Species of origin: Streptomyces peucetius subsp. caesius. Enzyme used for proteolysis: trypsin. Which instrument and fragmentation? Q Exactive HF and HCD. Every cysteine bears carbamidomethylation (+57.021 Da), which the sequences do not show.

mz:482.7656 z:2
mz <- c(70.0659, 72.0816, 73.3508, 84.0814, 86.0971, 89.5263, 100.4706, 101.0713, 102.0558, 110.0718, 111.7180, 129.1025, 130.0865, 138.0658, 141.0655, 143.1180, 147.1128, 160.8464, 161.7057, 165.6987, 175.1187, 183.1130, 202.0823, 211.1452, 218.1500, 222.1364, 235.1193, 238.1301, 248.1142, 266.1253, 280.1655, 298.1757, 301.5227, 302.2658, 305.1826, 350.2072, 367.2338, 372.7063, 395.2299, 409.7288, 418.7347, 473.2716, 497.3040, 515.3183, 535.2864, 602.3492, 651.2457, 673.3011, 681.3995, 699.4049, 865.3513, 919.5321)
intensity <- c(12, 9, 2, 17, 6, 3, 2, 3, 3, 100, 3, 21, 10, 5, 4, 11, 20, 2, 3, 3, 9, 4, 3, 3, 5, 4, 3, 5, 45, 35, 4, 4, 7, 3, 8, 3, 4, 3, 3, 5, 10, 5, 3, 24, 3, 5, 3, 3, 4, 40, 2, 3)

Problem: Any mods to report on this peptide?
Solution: No, none.

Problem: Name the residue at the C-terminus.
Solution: The residue is lysine (K).

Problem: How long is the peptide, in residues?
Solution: The peptide is 10 residues long.

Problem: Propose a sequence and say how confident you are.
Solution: GAHPSPLSAK (confidence 0.99)

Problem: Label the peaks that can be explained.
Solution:
imm. P	70.0659
imm. K-NH3	84.0814
imm. L/I	86.0971
a2	101.0713
imm. H	110.0718
y1-H2O	129.1025
y1-NH3	130.0865
y1	147.1128
int(PL)	211.1452
y2	218.1500
int(HP)	235.1193
a3	238.1301
b3-H2O	248.1142
b3	266.1253
int(SPL-H2O)	280.1655
int(SPL)	298.1757
y3	305.1826
y7^2	350.2072
int(PSPL)	395.2299
y8-H2O^2	409.7288
y8^2	418.7347
y5-H2O	497.3040
y5	515.3183
y6	602.3492
y7-H2O	681.3995
y7	699.4049